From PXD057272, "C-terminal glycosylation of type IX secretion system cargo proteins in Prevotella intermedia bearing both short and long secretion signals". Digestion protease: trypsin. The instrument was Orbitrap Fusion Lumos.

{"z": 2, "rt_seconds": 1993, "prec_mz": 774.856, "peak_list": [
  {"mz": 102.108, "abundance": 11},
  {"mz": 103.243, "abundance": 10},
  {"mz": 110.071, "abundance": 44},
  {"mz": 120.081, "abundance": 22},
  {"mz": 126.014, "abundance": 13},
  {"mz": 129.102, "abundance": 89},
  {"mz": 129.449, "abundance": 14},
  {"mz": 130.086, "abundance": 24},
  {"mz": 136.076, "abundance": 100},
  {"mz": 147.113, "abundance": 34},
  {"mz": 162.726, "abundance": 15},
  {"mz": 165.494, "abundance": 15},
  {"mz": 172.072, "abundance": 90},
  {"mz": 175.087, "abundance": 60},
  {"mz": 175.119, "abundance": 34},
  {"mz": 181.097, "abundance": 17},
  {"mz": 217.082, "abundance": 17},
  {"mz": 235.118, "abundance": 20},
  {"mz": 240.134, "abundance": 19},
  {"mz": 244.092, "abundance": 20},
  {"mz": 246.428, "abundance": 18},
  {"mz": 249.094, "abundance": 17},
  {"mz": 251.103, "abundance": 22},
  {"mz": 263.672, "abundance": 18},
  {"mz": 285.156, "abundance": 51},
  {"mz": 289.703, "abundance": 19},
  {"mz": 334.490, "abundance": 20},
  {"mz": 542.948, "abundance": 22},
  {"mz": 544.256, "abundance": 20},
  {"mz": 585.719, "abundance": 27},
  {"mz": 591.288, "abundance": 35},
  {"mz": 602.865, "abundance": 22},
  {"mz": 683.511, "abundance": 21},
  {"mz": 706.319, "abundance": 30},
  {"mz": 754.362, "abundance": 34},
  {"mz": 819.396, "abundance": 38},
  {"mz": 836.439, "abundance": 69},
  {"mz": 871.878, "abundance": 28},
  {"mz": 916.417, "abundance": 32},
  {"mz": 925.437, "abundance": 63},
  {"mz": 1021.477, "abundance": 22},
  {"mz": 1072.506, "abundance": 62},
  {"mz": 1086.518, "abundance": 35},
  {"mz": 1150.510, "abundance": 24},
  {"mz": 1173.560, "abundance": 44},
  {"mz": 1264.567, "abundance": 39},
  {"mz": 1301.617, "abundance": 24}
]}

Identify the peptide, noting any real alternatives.
NGINEW(+15.99)LDSHGYK (confidence 90%)

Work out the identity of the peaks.
110.071 imm. H
129.102 y1-H2O
130.086 y1-NH3
136.076 imm. Y
147.113 y1
172.072 b2
285.156 b3
591.288 y5
706.319 y6
819.396 y7
1021.477 y8
1150.510 y9
1264.567 y10

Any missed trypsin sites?
The peptide contains none.

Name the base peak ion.
The signal at m/z 136.076 is annotated imm. Y: the immonium ion of tyrosine.

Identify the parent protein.
Dihydroorotate dehydrogenase (pyrD, A0A2G9IET6), residues 280 to 292.

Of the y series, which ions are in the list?
y1, y5, y6, y7, y8, y9 and y10.